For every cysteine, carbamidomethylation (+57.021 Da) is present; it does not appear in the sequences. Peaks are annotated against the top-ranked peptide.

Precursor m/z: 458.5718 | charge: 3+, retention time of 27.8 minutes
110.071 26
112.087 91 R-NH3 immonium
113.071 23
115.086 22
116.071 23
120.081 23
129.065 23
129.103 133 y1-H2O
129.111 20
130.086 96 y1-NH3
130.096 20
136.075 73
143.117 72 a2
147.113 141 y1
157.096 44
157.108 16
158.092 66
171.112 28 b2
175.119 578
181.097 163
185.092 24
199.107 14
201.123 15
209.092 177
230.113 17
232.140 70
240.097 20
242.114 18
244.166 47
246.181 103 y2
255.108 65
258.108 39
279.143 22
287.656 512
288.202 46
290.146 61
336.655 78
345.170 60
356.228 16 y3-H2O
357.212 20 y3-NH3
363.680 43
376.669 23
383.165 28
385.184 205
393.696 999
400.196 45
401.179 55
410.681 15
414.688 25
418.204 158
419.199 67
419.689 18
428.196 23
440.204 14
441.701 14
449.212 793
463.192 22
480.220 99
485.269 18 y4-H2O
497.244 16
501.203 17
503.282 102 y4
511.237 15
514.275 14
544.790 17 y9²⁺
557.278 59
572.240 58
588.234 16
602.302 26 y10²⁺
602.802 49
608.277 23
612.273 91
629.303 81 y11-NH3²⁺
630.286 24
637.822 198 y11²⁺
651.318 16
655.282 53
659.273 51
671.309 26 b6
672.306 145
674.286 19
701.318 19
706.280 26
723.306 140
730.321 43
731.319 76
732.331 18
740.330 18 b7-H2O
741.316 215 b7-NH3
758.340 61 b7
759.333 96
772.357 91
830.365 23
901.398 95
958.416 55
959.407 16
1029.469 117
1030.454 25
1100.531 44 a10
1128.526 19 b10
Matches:
1) VADRNDSIEQVK | confident, 99%
PTMs: none; Molecular formula: C56H96N18O22; Precursor error: -0.8 ppm; Explained intensity: 19%; Backbone bonds with an ion: 8 of 11; Measured neutral mass: 1372.694 Da

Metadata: Biological source: Solanum lycopersicum. The sample: strain: Micro-Tom; material: stamens from 10 mm floral buds. Protease: trypsin. Acquired on Q Exactive.